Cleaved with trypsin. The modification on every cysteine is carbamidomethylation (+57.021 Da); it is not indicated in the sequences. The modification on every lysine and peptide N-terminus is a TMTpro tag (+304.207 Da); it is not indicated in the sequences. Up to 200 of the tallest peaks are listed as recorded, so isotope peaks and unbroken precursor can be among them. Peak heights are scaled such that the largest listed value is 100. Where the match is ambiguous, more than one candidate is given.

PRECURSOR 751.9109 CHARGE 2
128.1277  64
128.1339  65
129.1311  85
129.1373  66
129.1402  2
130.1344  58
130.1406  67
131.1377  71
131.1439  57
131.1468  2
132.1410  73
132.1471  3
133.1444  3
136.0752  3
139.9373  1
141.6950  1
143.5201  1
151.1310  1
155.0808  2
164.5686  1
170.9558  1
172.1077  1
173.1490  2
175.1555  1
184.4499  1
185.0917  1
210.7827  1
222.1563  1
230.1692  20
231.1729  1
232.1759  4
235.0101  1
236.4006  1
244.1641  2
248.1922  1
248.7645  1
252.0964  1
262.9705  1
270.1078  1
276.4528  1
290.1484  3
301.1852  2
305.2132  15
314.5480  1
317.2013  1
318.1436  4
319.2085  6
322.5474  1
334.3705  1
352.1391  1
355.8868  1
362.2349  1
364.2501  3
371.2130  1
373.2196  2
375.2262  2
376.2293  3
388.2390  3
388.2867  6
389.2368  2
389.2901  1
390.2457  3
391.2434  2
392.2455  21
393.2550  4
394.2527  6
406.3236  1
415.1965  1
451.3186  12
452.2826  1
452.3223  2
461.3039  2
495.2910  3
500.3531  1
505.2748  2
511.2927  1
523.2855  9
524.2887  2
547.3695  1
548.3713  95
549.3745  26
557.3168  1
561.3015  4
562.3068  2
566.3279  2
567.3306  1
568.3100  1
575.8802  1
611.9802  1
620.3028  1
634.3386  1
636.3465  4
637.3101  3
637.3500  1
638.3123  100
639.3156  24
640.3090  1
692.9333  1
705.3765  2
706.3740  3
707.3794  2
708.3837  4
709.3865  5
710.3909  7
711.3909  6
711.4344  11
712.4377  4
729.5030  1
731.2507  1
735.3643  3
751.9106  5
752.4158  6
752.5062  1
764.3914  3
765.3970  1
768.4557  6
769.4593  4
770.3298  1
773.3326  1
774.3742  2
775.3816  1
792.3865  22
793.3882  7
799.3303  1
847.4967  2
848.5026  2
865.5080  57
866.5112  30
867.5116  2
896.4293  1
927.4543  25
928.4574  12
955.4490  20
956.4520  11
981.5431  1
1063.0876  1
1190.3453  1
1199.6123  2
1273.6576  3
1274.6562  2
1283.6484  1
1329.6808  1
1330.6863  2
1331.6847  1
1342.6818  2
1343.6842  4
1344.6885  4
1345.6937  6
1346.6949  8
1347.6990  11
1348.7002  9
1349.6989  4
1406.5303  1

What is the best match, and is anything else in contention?
SMDPGYPK
Conf.: high
Alternative assignments: none in contention

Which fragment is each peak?
y1 = 451.3186; y2 = 548.3713; y3 = 711.4344; y4 = 768.4557; y5 = 865.5080; b1 = 392.2455; b2 = 523.2855; b3 = 638.3123; b4 = 735.3643; b5 = 792.3865; b6 = 955.4490; b2-H2O = 505.2748; b3-H2O = 620.3028; b5-H2O = 774.3742; a1 = 364.2501; a2 = 495.2910; a5 = 764.3914; a6 = 927.4543; precursor(2+) = 751.9106; internal PG = 155.0808; internal DPG = 270.1078; internal PGY = 318.1436; internal PGYP = 415.1965; imm(Y) = 136.0752; whole tag = 305.2132; reporter = 128.1277; reporter = 128.1339; reporter = 129.1311; reporter = 129.1373; reporter = 129.1402; reporter = 130.1344; reporter = 130.1406; reporter = 131.1377; reporter = 131.1439; reporter = 131.1468; reporter = 132.1410; reporter = 132.1471; reporter = 133.1444; y1 iso1 = 452.3223; b2 iso1 = 524.2887; y2 iso1 = 549.3745; b3 iso1 = 639.3156; y3 iso1 = 712.4377; precursor(2+) iso1 = 752.4158; a5 iso1 = 765.3970; y4 iso1 = 769.4593; b5-H2O iso1 = 775.3816; b5 iso1 = 793.3882; y5 iso1 = 866.5112; y5 iso2 = 867.5116; a6 iso1 = 928.4574; b6 iso1 = 956.4520

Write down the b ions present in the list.
b1, b2, b3, b4, b5 and b6.

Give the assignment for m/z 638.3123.
mz=638.3123; ion=b3; description=the first 3 residues (SMD), charge 1+

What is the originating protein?
Interstitial collagenase (MMP1, P03956), residues 406 to 413.

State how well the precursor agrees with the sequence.
Compared with the calculated m/z (751.9121), the error amounts to -1.6 ppm.